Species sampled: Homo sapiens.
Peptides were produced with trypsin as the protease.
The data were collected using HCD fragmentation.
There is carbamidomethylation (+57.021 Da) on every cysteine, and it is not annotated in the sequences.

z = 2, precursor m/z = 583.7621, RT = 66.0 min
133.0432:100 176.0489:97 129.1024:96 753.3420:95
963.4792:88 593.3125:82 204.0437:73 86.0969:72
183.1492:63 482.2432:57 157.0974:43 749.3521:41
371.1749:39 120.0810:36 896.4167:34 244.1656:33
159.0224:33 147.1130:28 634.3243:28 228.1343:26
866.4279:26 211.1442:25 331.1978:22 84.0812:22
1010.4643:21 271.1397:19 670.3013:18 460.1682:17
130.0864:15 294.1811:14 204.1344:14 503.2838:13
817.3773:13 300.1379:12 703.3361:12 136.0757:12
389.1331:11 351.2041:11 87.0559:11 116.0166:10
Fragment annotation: 147.1130 [y1]; 294.1811 [y2]; 593.3125 [y5]; 753.3420 [y6]; 866.4279 [y7]; 963.4792 [y8]; 482.2432 [y8(2+)]; 204.0437 [b1]; 129.1024 [y1-H2O]; 130.0864 [y1-NH3]; 176.0489 [a1]; 183.1492 [PI-CO internal]; 211.1442 [PI internal]; 300.1379 [PMA internal]; 371.1749 [PIC internal]; 389.1331 [CPM internal]; 460.1682 [CPMA internal]; 670.3013 [PICPMA internal]; 84.0812 [imm(K-NH3)]; 86.0969 [imm(L/I)]; 120.0810 [imm(F)]; 133.0432 [imm(C(cam))]
Best match: [Carbamyl]-CPICPMAFK
Probability correct: 0.99
Runners-up: none
PTMs: carbamylation on the N-terminus; Calculated monoisotopic mass: 1165.5082 Da; Error: +1.2 ppm; Bonds covered: 6 of 8; Precursor neutral mass: 1165.510 Da; Order not fixed by the main ion series: P5-A7